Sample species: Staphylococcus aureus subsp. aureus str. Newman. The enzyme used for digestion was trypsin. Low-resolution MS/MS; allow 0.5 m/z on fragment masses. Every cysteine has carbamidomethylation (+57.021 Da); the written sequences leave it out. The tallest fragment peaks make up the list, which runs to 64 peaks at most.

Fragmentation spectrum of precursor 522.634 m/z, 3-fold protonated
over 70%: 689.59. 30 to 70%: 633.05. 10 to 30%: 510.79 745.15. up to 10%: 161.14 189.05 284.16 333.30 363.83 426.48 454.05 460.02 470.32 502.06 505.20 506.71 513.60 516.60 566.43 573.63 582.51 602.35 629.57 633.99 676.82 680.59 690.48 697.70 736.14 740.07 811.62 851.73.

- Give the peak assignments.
  426.48 y7(2+), 582.51 y10(2+), 689.59 y12(2+), 460.02 y12(3+), 740.07 y13(2+), 189.05 b2, 680.59 y12-H2O(2+), 633.05 y11(2+) or b12(2+)

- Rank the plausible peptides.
  STLTQALADK(+8)LNFK(+8)
Confidence: almost certain, 99%

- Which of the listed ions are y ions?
  y7, y10, y12 and y13.

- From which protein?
  Uncharacterized protein (NWMN_0518, A0A0H3K765), residues 23 to 36.

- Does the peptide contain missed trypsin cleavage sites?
  No, none.

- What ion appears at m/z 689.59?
  For m/z 689.59, the assignment is y12(2+): the last 12 residues (LTQALADKLNFK), charge 2+.